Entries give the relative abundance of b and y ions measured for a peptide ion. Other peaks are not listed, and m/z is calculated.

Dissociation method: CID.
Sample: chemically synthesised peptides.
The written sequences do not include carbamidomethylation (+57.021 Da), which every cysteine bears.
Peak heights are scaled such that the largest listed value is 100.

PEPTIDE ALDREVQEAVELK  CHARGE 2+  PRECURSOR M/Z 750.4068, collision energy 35
260.197 21 y2
300.155 2 b3
342.687 1 b6^2+
389.239 10 y3
406.717 2 b7^2+
408.727 2 y7^2+
456.257 4 b4
471.238 10 b8^2+
488.308 8 y4
506.757 30 b9^2+
522.782 3 y9^2+
556.291 16 b10^2+
559.345 16 y5
585.299 6 b5
600.833 39 y10^2+
620.812 11 b11^2+
658.346 4 y11^2+
677.354 1 b12^2+
684.367 12 b6
688.388 6 y6
714.888 3 y12^2+
812.426 17 b7
816.446 5 y7
915.515 5 y8
941.469 38 b8
1012.506 43 b9
1044.557 4 y9
1111.574 50 b10
1240.617 100 b11
1353.701 34 b12

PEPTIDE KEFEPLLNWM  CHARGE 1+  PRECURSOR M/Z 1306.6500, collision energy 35
450.181 3 y3
534.256 17 b4
563.265 16 y4
744.393 51 b6
773.401 100 y6
857.477 80 b7
902.444 5 y7
971.520 27 b8
1049.512 1 y8
1157.599 92 b9
1178.555 15 y9

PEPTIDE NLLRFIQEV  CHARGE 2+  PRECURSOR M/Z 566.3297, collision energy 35
228.134 9 b2
247.129 9 y2
341.218 9 b3
375.187 18 y3
443.269 7 b7^2+
452.766 1 y7^2+
488.271 4 y4
497.319 13 b4
507.790 100 b8^2+
509.308 3 y8^2+
635.340 9 y5
644.388 5 b5
757.472 49 b6
791.441 17 y6
885.531 52 b7
904.525 27 y7
1014.573 8 b8

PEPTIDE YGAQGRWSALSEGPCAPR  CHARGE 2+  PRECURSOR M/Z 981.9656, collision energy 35
343.209 3 y3
420.188 2 b4
477.209 2 b5
493.740 2 y9^2+
545.775 1 b10^2+
600.292 8 y5
633.310 12 b6
653.812 1 b12^2+
657.314 100 y6
682.323 1 b13^2+
730.849 2 b14^2+
743.865 3 y13^2+
772.375 4 y14^2+
786.356 10 y7
810.865 14 b15^2+
819.390 5 b7
836.405 4 y15^2+
846.383 3 b16^2+
871.923 7 y16^2+
873.388 24 y8
894.910 2 b17^2+
900.434 6 y17^2+
906.422 5 b8
986.472 4 y9
1057.510 14 y10
1090.543 14 b10
1144.542 22 y11
1177.575 7 b11
1306.617 78 b12
1330.621 32 y12
1363.639 12 b13
1620.722 4 b15
1691.760 9 b16
1788.812 2 b17

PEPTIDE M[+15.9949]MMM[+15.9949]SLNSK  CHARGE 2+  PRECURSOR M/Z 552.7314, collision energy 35
234.145 16 y2
274.656 1 y5^2+
279.083 28 b2
348.188 23 y3
410.124 31 b3
461.272 11 y4
548.304 6 y5
644.191 3 b5
695.339 59 y6
757.275 9 b6
826.380 100 y7
871.318 11 b7
957.420 12 y8
958.350 10 b8